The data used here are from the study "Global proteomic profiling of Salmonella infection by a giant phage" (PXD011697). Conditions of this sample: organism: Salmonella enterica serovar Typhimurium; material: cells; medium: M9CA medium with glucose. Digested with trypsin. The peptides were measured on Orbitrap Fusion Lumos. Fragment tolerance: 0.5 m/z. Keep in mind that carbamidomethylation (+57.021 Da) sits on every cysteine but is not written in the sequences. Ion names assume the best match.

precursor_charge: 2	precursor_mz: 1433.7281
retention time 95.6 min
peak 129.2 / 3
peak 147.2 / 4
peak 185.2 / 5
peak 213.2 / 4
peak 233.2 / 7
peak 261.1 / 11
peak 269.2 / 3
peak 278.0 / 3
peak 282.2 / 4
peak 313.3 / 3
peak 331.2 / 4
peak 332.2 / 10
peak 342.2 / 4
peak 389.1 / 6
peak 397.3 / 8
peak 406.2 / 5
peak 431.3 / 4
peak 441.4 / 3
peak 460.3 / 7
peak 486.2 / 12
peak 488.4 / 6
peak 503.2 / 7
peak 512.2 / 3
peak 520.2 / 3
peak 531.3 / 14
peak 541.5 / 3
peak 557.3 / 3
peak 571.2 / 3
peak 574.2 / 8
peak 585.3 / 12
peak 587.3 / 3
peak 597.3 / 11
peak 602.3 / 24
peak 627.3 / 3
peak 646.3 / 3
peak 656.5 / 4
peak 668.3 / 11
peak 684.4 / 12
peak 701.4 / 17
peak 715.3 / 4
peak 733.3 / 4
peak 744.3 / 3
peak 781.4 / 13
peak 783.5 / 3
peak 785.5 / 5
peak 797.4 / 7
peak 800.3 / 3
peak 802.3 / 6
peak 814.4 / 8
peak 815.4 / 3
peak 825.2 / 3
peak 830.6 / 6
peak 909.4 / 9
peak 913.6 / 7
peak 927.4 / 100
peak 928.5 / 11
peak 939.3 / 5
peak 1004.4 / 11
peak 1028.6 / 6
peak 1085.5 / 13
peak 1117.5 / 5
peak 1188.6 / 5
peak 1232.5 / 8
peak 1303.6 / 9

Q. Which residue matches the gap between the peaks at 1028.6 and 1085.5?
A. Gap of 56.9 observed, consistent with residue mass 57.0 for glycine (G).

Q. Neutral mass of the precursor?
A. The neutral mass is 2865.442 Da, from (m/z − 1.00728) × 2.

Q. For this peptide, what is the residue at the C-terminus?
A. Lysine [K].

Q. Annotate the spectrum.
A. y1 at 147.2, y3 at 331.2, y4 at 460.3, y5 at 531.3, y6 at 646.3, y7 at 733.3, y9 at 927.4, y10 at 1028.6, y11 at 1085.5, y12 at 1232.5, y13 at 1303.6, b2 at 213.2, b8 at 814.4, b9 at 913.6, y9-H2O at 909.4, b8-NH3 at 797.4, a2 at 185.2, a3 at 282.2, a12 at 1188.6, b8 isotope at 815.4, y9 isotope at 928.5

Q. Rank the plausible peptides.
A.
- VIPYAGNVVTSDIAYAFGTPPSDAEAIK - confident

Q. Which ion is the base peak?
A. At m/z 927.4 the ion is y9, which denotes the last 9 residues (PPSDAEAIK), charge 1+.

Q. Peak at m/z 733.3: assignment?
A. Assignment for m/z 733.3: y7, i.e. the last 7 residues (SDAEAIK), charge 1+.